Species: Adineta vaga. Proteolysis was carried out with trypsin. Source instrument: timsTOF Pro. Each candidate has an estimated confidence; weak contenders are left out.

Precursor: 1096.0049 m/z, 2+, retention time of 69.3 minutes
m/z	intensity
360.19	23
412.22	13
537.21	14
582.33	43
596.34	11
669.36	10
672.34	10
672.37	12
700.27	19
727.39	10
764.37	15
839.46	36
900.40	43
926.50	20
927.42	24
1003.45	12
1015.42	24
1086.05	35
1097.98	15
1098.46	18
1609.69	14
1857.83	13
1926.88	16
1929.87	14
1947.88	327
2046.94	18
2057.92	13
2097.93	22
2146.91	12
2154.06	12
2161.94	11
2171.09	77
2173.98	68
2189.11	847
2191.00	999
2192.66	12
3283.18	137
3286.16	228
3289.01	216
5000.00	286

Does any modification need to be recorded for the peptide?
Yes. Reportable: carbamidomethylation on C18.

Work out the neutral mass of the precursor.
Result 2189.995 Da; calc: (m/z − 1.00728) × 2.

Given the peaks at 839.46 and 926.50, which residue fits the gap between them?
Observed difference: 87.04. Matching residue: serine (S). Residue mass: 87.03.

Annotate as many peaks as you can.
537.21: y4
700.27: y5
900.40: y7
1015.42: y8
1609.69: y14
1947.88: y18
2046.94: y19
412.22: b5
582.33: b7
669.36: b8
839.46: b10
926.50: b11
1929.87: b19
2191.00: p

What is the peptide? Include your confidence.
SGVPAGISGLSSYDSLYC(cam)DSR [firm, 99%]

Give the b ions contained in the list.
b5, b7, b8, b10, b11 and b19.

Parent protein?
Glycosyl hydrolase-like 10 domain-containing protein (EDS130_LOCUS22249, A0A815E7W4, Adineta ricciae), residues 309 to 329; number of other genes with the same peptide: 12.

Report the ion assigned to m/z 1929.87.
m/z 1929.87: b19, the first 19 residues (SGVPAGISGLSSYDSLYCD), charge 1+.